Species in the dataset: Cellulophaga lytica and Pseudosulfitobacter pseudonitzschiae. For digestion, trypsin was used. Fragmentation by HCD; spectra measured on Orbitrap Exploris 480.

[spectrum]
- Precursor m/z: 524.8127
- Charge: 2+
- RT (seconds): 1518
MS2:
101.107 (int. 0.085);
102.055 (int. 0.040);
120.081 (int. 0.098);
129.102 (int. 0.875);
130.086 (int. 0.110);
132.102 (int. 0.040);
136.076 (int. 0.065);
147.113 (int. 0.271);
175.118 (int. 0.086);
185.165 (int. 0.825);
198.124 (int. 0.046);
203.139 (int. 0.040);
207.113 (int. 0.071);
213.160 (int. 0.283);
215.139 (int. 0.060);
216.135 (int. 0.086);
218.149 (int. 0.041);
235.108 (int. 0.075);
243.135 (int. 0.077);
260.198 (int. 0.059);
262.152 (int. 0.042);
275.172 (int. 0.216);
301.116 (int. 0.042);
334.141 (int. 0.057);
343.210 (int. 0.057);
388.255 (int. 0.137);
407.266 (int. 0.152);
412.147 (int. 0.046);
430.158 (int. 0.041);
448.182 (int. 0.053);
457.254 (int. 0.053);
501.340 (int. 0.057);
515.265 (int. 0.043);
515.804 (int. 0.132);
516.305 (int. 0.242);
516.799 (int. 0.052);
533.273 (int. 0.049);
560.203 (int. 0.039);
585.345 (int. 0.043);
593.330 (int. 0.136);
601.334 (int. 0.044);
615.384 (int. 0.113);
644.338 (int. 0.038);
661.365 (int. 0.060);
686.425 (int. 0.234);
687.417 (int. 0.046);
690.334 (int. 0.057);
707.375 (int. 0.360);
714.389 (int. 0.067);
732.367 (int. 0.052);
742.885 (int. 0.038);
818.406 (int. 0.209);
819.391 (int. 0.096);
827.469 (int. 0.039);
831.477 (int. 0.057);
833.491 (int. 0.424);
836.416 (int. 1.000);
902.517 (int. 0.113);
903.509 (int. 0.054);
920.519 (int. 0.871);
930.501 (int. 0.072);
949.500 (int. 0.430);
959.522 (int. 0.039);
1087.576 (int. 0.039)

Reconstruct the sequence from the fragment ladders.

The neutral mass of the precursor (m/z 524.8127, 2+) is 1047.611 Da.

y series, C-terminal residue first, counted from water plus a proton (19.018):
y1 147.113: +128.095 = K
y2 218.149: +71.036 = A
y3 275.172: +57.023 = G
y4 388.255: +113.083 = L/I
y5 501.340: +113.085 = L/I
y6 615.384: +114.044 = N
y7 686.425: +71.041 = A
y8 833.491: +147.066 = F
y9 920.519: +87.028 = S
Gap between the last y ion and the whole peptide (MH+): 128.10 = K

b-ion series, N-terminus onward, starting at 1.007 (a proton):
b2 216.135: +215.128 = a mass that would fit K + S
b ion 661.365: +445.230 = residues left unassigned
b ion 831.477: +170.112 = a mass that would fit A + V, or G + L/I
b ion 902.517: +71.040 = A
(MH+ - H2O) less the final b ion: 128.09 = K

Peptide matched to the spectrum: KSFANLLGAK, computed mass 1047.608 Da. Caveat: nothing in these steps tells L from I.

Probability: 0.99
Matched peaks: 101.11 (a1), 120.08 (imm(F)), 129.10 (y1-H2O), 130.09 (y1-NH3), 147.11 (y1), 198.12 (b2-H2O), 216.14 (b2), 218.15 (y2), 275.17 (y3), 388.26 (y4), 501.34 (y5), 515.80 (prec-H2O++), 516.31 (prec-NH3++), 615.38 (y6), 644.34 (b6-NH3), 661.37 (b6), 686.43 (y7), 831.48 (b8), 833.49 (y8), 902.52 (b9), 903.51 (y9-NH3), 920.52 (y9)